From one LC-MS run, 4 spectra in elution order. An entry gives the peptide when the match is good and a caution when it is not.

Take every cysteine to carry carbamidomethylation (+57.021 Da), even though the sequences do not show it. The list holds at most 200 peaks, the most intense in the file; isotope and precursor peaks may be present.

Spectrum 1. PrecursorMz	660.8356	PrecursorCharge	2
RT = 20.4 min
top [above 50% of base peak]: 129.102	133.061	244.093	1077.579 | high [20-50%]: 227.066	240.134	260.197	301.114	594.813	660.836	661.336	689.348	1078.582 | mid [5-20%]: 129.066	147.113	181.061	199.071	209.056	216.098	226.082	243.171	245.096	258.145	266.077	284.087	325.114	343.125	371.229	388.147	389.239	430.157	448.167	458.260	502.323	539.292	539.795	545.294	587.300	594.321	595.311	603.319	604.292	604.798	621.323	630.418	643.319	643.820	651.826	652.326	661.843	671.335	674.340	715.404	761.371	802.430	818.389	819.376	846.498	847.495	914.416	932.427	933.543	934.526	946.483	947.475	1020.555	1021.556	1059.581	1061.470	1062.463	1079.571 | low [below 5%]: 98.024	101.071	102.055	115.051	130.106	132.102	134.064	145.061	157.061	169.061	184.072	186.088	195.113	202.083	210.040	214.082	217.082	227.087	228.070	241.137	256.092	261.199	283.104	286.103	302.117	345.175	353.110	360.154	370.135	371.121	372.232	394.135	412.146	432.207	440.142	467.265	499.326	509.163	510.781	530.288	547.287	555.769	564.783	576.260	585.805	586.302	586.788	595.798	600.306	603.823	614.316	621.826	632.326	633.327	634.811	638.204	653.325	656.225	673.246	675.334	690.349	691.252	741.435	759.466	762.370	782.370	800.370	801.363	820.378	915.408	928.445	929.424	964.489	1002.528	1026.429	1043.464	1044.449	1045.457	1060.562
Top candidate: DQGSSSEKIQ[Deamidated]KL
Chance of being right: 99%
Competing matches: none found
PTMs: deamidation on Q10
Chemical formula: C54H93N15O23
Error: -0.2 ppm
Matched intensity: 56%
Backbone bonds with an ion: 11 of 11
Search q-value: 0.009
Stretches of unproven order: none
Marked peaks: b2 at 244.093; y10 at 1077.579; precursor^2 at 660.836; y2 at 260.197; precursor^2+i at 661.336; b2-NH3 at 227.066; EK-H2O internal at 240.134; y10+i at 1078.582; b3 at 301.114; y11-NH3^2 at 594.813; b2-H2O at 226.082; b10 at 1061.470; b9 at 932.427; y6-H2O^2 at 371.229; y9 at 1020.555; precursor-NH3^2 at 652.326; y10^2 at 539.292; y11-NH3^2+i at 595.311; y3 at 389.239; y7 at 846.498; y5 at 630.418; a2 at 216.098; precursor-H2O^2 at 651.826; y11-H2O^2 at 594.321; y11^2 at 603.319; b3-NH3 at 284.087; precursor^2+2i at 661.843; b4 at 388.147; b2+i at 245.096; y4 at 502.323; EK internal at 258.145; y10^2+i at 539.795; y2-NH3 at 243.171; y9+i at 1021.556; SE-H2O internal at 199.071; b9-H2O at 914.416; y8-H2O^2 at 458.260; y7+i at 847.495; y11^2+i at 603.823; y1 at 132.102; b4-NH3 at 371.121; KIQ[Deamidated]K internal at 499.326; y10-NH3 at 1060.562; b3+i at 302.117; b7 at 691.252; b4-H2O at 370.135; immonium Q at 101.071; b3-H2O at 283.104; b2-NH3+i at 228.070; y8^2 at 467.265; SSEK internal at 432.207; b9-NH3 at 915.408; b2-H2O+i at 227.087; GS internal at 145.061; b7-H2O at 673.246; y9^2 at 510.781; b10-NH3 at 1044.449; EK-H2O internal+i at 241.137; y10-H2O^2 at 530.288; immonium E at 102.055; b10-H2O at 1043.464; y2+i at 261.199; a4 at 360.154; y6 at 759.466; SEK internal at 345.175; b10-NH3+i at 1045.457; SE internal at 217.082; QG internal at 186.088

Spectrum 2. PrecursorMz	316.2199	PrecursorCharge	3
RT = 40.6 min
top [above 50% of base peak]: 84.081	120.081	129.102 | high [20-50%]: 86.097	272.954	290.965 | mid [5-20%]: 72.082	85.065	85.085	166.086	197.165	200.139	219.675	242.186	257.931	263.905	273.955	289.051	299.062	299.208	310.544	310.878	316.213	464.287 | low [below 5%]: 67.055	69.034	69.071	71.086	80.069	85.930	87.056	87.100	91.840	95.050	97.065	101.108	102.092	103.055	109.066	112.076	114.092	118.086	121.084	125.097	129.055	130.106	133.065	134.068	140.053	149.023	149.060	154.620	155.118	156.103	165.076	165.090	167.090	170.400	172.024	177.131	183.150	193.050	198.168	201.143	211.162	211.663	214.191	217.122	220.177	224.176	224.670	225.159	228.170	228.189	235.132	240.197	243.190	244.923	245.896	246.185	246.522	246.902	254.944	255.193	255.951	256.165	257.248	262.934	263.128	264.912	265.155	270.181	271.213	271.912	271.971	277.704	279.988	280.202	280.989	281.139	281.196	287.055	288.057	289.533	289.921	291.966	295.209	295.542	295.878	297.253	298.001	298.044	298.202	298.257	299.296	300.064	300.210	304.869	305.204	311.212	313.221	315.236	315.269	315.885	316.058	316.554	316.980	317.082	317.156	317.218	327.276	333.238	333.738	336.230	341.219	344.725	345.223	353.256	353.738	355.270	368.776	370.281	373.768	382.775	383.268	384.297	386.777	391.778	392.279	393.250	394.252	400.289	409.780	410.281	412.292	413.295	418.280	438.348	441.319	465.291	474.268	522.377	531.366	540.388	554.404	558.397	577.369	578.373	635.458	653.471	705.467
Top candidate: KLKIAKVF
Chance of being right: 98%
Competing matches: none found
PTMs: none
Chemical formula: C47H83N11O9
Error: +0.4 ppm
Matched intensity: 48%
Backbone bonds with an ion: 7 of 7
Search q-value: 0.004
Stretches of unproven order: none
Marked peaks: immonium K-NH3 at 84.081; immonium F at 120.081; immonium L/I at 86.097; y1 at 166.086; immonium V at 72.082; precursor-NH3^3 at 310.544; precursor-NH3^3+i at 310.878; b2 at 242.186; AKV internal at 299.208; immonium K-NH3+i at 85.085; y4 at 464.287; IAKV internal at 412.292; b2-NH3 at 225.159; immonium F+i at 121.084; b6-NH3^2 at 333.238; KIA internal at 313.221; b3-NH3 at 353.256; y2 at 265.155; y5 at 577.369; y3 at 393.250; precursor-NH3^3+2i at 311.212; LKI internal at 355.270; a1 at 101.108; y1+i at 167.090; a2 at 214.191; y4+i at 465.291; b3-NH3^2 at 177.131; b2-H2O at 224.176; KIAK internal at 441.319; b5 at 554.404; b6-NH3^2+i at 333.738; b3 at 370.281; IAKV internal+i at 413.295; AKV internal+i at 300.210; b7-NH3^2 at 382.775; y6-NH3^2 at 344.725; y5+i at 578.373; y3+i at 394.252; b5^2 at 277.704; immonium L/I+i at 87.100; y7^2 at 409.780; b2+i at 243.190; y6 at 705.467; y6-NH3^2+i at 345.223

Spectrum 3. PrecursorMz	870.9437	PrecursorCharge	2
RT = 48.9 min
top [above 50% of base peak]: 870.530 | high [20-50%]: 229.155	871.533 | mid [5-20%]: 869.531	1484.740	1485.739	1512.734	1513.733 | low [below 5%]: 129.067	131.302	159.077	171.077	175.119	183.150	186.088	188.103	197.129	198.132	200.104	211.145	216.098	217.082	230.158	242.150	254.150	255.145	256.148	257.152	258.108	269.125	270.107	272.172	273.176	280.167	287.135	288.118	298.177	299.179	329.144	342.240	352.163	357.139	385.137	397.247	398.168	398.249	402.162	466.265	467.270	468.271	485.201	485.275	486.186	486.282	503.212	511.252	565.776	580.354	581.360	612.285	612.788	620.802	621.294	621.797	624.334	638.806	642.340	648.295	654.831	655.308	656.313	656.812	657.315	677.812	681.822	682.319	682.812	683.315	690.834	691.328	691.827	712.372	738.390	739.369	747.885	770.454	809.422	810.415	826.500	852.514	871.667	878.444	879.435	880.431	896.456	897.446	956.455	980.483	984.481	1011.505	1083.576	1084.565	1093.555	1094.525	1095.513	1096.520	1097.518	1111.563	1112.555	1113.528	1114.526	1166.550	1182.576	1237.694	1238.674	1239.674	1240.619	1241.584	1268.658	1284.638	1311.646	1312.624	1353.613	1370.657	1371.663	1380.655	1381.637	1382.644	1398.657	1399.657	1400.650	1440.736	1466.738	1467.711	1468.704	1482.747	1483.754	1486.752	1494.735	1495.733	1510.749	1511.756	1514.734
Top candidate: TNAN[Deamidated]TPDRLQ[Deamidated]QASLPL
Chance of being right: 50%
Competing matches: TNAN[Deamidated]TPDRLQQ[Deamidated]ASLPL (45%)
Marked peaks (best match): y2 at 229.155; a14 at 1484.740; b14 at 1512.734; a14+i at 1485.739; b14+i at 1513.733; y2+i at 230.158; b10 at 1113.528; b2 at 216.098; b13 at 1399.657; b13-H2O at 1381.637; b13-H2O^2 at 691.328; b14+2i at 1514.734; a14+2i at 1486.752; y3 at 342.240; b5-H2O at 485.201; b11-H2O^2 at 612.285; b13-H2O+i at 1382.644; b3 at 287.135; b13+i at 1400.650; b3-H2O at 269.125; b5 at 503.212; y11 at 1238.674; b12^2 at 656.812; b10+i at 1114.526; b4 at 402.162; N[Deamidated]T internal at 217.082; b13-H2O^2+i at 691.827; b14-NH3 at 1495.733; b12 at 1312.624; b11^2 at 621.294; Q[Deamidated]QA internal at 329.144; SLP internal at 298.177; b14-H2O at 1494.735; b11 at 1241.584; y11+i at 1239.674; a13 at 1371.663; b11-H2O^2+i at 612.788; b11^2+i at 621.797; SLP-H2O internal at 280.167; b10-H2O at 1095.513; Q[Deamidated]Q internal at 258.108; b9 at 984.481; b5-NH3 at 486.186; b3-NH3 at 270.107; b4-NH3 at 385.137; b12^2+i at 657.315; b12-NH3^2 at 648.295; y2-H2O at 211.145; AN[Deamidated]T internal at 288.118; AS internal at 159.077; a2 at 188.103; QA internal at 200.104; NA internal at 186.088

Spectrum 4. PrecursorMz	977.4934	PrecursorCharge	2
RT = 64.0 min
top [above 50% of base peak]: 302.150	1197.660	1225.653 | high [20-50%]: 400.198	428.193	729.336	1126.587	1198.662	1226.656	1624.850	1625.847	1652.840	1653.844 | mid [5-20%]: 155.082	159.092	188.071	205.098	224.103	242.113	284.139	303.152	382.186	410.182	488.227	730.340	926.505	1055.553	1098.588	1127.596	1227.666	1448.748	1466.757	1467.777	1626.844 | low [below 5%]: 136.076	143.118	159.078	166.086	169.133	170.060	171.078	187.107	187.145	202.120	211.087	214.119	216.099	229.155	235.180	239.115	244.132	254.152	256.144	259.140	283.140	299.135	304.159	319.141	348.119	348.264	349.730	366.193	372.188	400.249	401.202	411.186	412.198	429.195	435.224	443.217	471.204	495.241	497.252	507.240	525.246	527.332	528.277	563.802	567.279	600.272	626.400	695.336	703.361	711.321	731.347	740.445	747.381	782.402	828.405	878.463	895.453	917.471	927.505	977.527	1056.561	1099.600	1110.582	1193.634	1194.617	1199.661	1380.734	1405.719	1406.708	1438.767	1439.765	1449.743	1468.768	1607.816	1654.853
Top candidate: GLSRIVNGEEAVPGSWPW
Chance of being right: 99%
Competing matches: none found
PTMs: none
Chemical formula: C89H132N24O26
Error: -1.1 ppm
Matched intensity: 83%
Backbone bonds with an ion: 10 of 17
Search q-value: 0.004
Stretches of unproven order: G1-I5, G8-E9, P13-S15
Marked peaks: y2 at 302.150; b12 at 1225.653; a12 at 1197.660; y6 at 729.336; b12+i at 1226.656; a16 at 1624.850; b16 at 1652.840; a12+i at 1198.662; a16+i at 1625.847; PGSW internal at 428.193; b16+i at 1653.844; b11 at 1126.587; y6+i at 730.340; PGS internal at 242.113; y2+i at 303.152; immonium W at 159.092; b10 at 1055.553; b15 at 1466.757; a11 at 1098.588; y1 at 205.098; y3 at 488.227; b11+i at 1127.596; PGS-H2O internal at 224.103; b12+2i at 1227.666; b15-H2O at 1448.748; b9 at 926.505; y2-H2O at 284.139; a16+2i at 1626.844; PG internal at 155.082; a15 at 1438.767; EEAV internal at 429.195; b16+2i at 1654.853; PGSWP internal at 525.246; a12+2i at 1199.661; b10+i at 1056.561; a15+i at 1439.765; b10^2 at 528.277; b15-H2O+i at 1449.743; b9+i at 927.505; a11+i at 1099.600; b7 at 740.445; b6 at 626.400; y7 at 828.405; y6+2i at 731.347; b5 at 527.332; VPG internal at 254.152; b11^2 at 563.802; y6-H2O at 711.321; VN internal at 214.119; y2+2i at 304.159; a2 at 143.118

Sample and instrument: The biological source of the sample is Mus musculus. The study aims to find the cleavage site that produces Famsin, the N-terminal cleavage product of the single-transmembrane protein Gm11437. The N-terminal product was purified from the culture medium of Sf9 insect cells infected with Gm11437-FLAG-His. The protein gel band was digested with different protease combinations and analysed by LC-MS/MS to map its sequence. Conditions of this sample: strain: Sf9 cells; material: purified protein from culture medium (gel band); genotype: expression of mouse Gm11437-FLAG-His; extract: in-gel digestion. Protease for the digest: chymotrypsin. What were the spectra measured on? Q Exactive.